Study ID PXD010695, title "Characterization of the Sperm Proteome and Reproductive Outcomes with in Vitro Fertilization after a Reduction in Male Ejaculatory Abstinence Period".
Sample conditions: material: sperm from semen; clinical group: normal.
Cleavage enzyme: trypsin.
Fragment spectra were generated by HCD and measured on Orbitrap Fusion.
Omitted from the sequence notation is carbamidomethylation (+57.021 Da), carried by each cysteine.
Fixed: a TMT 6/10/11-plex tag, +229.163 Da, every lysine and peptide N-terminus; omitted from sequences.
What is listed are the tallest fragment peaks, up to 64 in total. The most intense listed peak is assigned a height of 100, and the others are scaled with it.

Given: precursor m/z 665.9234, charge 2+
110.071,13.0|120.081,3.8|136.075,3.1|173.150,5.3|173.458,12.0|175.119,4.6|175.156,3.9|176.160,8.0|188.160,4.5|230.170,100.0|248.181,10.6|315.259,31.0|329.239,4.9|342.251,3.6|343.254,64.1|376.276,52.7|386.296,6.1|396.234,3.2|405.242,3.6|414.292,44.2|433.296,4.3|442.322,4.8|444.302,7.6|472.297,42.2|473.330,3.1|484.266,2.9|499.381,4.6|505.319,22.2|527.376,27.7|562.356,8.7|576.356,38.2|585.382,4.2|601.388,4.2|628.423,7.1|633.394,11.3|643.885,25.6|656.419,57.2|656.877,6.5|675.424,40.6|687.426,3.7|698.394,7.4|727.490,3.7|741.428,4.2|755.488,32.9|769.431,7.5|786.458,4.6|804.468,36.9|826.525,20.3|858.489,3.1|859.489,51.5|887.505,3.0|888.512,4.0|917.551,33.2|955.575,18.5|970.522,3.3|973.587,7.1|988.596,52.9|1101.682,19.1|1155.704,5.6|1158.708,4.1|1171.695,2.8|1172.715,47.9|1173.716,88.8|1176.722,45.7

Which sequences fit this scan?
LALEVAEK [99%]

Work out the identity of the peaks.
230.170 is intact tag | 315.259 is a1 | 343.254 is b1 | 376.276 is y1 | 386.296 is a2 | 414.292 is b2 | 499.381 is a3 | 505.319 is y2 | 527.376 is b3 | 576.356 is y3 | 628.423 is a4 | 656.419 is b4 | 675.424 is y4 | 727.490 is a5 | 755.488 is b5 | 786.458 is y5-H2O | 804.468 is y5 | 826.525 is b6 | 917.551 is y6 | 955.575 is b7 | 988.596 is y7

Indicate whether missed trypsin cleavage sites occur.
None.

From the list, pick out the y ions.
y1, y2, y3, y4, y5, y6 and y7.